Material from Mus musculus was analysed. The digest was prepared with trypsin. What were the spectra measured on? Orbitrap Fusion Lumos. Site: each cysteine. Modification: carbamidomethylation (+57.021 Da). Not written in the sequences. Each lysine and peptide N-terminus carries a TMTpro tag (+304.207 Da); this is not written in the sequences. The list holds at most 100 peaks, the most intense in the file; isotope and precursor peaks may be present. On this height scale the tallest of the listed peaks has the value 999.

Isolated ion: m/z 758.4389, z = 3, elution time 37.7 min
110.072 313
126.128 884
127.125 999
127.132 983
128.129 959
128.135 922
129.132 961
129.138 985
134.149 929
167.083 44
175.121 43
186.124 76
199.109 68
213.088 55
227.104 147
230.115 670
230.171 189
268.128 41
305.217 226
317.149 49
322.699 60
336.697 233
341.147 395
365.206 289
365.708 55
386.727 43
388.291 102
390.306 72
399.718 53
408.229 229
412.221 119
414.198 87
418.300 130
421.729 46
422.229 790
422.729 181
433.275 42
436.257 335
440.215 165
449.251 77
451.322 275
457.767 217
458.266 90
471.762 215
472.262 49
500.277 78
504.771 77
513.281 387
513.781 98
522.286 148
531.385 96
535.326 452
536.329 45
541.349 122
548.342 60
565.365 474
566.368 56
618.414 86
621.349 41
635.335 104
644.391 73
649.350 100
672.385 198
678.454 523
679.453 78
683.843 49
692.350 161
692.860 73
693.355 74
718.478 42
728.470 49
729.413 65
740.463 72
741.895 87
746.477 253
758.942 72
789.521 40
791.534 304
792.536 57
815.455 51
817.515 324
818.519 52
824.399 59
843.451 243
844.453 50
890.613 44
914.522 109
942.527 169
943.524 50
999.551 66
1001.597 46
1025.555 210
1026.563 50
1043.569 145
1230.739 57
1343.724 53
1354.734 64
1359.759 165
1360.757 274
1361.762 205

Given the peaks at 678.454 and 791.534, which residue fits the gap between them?
Gap: 113.080 | Match: leucine or isoleucine (L/I) | Residue mass: 113.084

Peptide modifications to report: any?
No, there is none to report.

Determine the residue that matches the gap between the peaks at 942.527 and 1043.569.
The match is threonine (T): gap 101.042, residue mass 101.048.

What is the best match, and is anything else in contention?
MVHGNVTPENVILNK (prob. 99%)

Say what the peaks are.
127.125: reporter | 129.138: reporter | 127.132: reporter | 129.132: reporter | 128.129: reporter | 134.149: reporter | 128.135: reporter | 126.128: reporter | 422.229: b5^2 | 678.454: y3 | 565.365: y2 | 535.326: b2 | 341.147: int PEN | 513.281: b7-H2O^2 | 436.257: b1 | 110.072: imm(H) | 791.534: y4 | 365.206: b4^2 | 451.322: y1 | 843.451: b5 | 336.697: b3^2 | 305.217: whole tag | 471.762: b6^2 | 1025.555: b7-H2O | 672.385: b3 | 422.729: b5^2 isotope | 942.527: b6 | 440.215: int PENV | 692.350: b10^2 | 522.286: b7^2 | 227.104: int PE | 1043.569: b7 | 412.221: int NVTP | 914.522: a6 | 635.335: b9^2 | 513.781: b7-H2O^2 isotope | 741.895: b11^2 | 679.453: y3 isotope | 644.391: a3 | 199.109: int TP | 729.413: b4 | 548.342: y2-NH3 | 792.536: y4 isotope | 1230.739: y8 | 566.368: y2 isotope | 365.708: b4^2 isotope | 815.455: a5 | 1026.563: b7-H2O isotope | 943.524: b6 isotope | 844.453: b5 isotope | 472.262: b6^2 isotope | 683.843: b10-NH3^2 | 536.329: b2 isotope | 890.613: y5

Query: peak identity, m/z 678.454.
m/z 678.454 is identified as y3, representing the last 3 residues (LNK), charge 1+.

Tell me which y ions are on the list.
y1, y2, y3, y4, y5 and y8.